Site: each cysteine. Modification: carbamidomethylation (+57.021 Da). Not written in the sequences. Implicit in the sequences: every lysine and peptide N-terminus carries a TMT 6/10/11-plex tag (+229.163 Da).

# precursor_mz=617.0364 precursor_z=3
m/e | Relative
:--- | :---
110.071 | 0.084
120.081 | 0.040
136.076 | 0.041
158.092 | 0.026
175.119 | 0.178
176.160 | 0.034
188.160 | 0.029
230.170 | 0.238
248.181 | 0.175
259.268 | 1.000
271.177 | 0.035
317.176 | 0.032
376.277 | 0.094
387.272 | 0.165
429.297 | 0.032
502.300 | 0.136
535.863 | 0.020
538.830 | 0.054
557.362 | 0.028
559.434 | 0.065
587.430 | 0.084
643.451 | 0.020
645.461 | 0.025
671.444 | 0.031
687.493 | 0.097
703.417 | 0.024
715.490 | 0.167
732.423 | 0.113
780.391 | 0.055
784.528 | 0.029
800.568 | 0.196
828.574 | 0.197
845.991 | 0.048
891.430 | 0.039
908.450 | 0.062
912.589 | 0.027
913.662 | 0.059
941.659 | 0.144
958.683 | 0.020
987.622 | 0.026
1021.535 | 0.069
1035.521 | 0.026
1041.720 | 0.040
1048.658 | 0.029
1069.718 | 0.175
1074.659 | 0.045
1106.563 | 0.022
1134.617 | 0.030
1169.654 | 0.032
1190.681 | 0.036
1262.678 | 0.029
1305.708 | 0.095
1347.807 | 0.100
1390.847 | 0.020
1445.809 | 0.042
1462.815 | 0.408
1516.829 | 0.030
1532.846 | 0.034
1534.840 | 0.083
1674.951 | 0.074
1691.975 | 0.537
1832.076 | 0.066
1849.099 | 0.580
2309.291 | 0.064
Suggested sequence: KQLLQYDDVLR (99%)
Modifications: only the fixed ones | Monoisotopic mass: 1848.0875 Da | Mass error: -0.1 ppm | Intensity explained: 43% | Bond coverage: 8 of 10 | Protein's organism: Bacillus subtilis | Order taken from the database: Y6-D7, V9-L10
Peak identities: 175.119 [y1]; 387.272 [y3]; 502.300 [y4]; 780.391 [y6]; 908.450 [y7]; 1021.535 [y8]; 1134.617 [y9]; 1262.678 [y10]; 587.430 [b1]; 715.490 [b2]; 828.574 [b3]; 941.659 [b4]; 1069.718 [b5]; 1347.807 [b7]; 158.092 [y1-NH3]; 271.177 [y2-NH3]; 891.430 [y7-NH3]; 1445.809 [b8-NH3]; 559.434 [a1]; 687.493 [a2]; 913.662 [a4]; 1041.720 [a5]; 1849.099 [precursor]; 136.076 [imm. Y]; 230.170 [tag ion]

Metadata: The sample originates from Bacillus subtilis PY79. The sample: strain: PY79; material: mature spores; extract: high pH reversed-phase peptide fraction; fraction: 6. Cleaved with trypsin. Source instrument: Orbitrap Fusion.